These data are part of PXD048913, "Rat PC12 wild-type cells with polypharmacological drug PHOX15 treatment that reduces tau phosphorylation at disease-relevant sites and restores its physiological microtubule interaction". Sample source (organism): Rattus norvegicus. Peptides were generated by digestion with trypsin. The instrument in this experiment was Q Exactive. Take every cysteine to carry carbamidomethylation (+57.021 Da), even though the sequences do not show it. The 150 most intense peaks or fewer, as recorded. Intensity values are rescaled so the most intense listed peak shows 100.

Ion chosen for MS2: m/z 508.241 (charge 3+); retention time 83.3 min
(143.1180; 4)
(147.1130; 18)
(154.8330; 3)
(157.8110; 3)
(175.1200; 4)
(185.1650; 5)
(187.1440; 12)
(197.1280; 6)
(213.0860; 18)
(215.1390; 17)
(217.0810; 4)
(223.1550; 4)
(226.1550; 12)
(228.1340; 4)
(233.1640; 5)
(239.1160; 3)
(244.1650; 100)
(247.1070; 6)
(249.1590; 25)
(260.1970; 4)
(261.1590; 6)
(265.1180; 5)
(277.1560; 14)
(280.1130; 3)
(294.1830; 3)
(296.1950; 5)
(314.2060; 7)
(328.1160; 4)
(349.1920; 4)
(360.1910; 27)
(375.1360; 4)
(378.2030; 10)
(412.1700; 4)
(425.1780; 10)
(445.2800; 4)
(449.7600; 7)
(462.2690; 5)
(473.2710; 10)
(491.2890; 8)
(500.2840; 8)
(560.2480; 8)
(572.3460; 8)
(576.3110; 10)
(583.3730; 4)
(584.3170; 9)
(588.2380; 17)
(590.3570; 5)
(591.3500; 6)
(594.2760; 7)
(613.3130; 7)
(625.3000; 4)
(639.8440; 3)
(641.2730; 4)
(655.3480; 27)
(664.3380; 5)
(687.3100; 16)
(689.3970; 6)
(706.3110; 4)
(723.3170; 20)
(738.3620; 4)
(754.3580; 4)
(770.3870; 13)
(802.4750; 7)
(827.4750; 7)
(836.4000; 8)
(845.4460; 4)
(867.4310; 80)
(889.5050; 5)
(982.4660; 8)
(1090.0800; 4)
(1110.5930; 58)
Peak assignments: 147.1130: y1+ | 349.1920: y3+ | 594.2760: y5+ | 723.3170: y6+ | 836.4000: y7+ | 239.1160: b2+ | 425.1780: b4+ | 588.2380: b5+ | 687.3100: b6+ | 560.2480: a5+
Proposed peptide: THADYVLEMNMAK - strong
PTMs: none
Formula: C65H103N17O21S2
Calculated monoisotopic mass: 1521.6956 Da
Intensity explained: 14%
Bonds covered: 8 of 12
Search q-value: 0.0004
Order not shown by the fragments: T1-H2, A3-D4, M9-N10, M11-A12
Probably mixed in: LYTLVLTDPDAPSRKDPK (4+), giving 244.1650: y2+ | 277.1560: b2+ | 378.2030: b3+ | 491.2890: b4+ | 590.3570: b5+ | 827.4750: y7+ | 1110.5930: y10+